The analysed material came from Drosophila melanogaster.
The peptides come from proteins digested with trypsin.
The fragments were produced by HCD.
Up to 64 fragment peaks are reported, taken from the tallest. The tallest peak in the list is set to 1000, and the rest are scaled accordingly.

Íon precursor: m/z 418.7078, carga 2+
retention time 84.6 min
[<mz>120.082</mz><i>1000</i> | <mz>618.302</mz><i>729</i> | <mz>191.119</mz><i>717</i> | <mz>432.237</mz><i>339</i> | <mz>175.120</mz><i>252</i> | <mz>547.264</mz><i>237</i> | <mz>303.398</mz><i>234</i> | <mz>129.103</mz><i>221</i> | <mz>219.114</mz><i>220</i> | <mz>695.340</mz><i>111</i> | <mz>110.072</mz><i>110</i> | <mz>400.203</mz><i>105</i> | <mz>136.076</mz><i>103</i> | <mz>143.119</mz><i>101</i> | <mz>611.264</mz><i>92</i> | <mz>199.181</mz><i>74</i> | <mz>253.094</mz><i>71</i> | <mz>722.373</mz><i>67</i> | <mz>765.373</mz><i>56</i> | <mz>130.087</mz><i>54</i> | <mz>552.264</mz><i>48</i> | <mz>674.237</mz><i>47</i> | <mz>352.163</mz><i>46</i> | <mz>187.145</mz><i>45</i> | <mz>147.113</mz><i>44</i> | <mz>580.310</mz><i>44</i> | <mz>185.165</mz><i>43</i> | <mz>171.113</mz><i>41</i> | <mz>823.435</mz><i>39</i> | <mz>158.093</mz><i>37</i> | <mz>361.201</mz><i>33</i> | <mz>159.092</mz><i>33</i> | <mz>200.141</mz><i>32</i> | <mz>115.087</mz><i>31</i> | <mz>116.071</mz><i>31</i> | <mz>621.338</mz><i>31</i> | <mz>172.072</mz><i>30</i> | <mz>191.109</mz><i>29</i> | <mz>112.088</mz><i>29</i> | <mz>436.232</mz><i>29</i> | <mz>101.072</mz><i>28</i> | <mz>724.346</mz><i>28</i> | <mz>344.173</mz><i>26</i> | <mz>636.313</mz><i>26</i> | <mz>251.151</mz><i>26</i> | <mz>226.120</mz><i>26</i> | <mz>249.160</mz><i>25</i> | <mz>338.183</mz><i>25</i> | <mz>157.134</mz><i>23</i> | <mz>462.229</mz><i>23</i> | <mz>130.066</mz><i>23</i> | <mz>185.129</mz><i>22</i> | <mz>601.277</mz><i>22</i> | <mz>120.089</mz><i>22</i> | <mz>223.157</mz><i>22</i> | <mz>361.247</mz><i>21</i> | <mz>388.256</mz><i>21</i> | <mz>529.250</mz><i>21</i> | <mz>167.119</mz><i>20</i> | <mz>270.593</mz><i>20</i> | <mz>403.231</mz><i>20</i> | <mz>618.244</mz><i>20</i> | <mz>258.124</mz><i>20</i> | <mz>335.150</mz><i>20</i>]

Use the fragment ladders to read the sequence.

Converting the precursor at m/z 418.7078 (2+) to neutral mass gives 835.401 Da.

y ions in order from the C-terminus, measured from water plus a proton (19.018):
y1 175.120: +156.102 = R
y2 361.201: +186.081 = W
y3 432.237: +71.036 = A
y4 547.264: +115.027 = D
y5 618.302: +71.038 = A
y6 765.373: +147.071 = F
Last y ion to whole peptide (MH+): 71.04 = A

The spectrum is assigned to AFADAWR, calculated mass 835.398 Da.

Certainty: 0.99
Annotation:
120.082	imm(F)
618.302	y5
191.119	a2
432.237	y3
175.120	y1
547.264	y4
219.114	b2
765.373	y6
158.093	y1-NH3
361.201	y2
159.092	imm(W)
112.088	imm(R-NH3)
344.173	y2-NH3
601.277	y5-NH3
529.250	y4-H2O
258.124	AW internal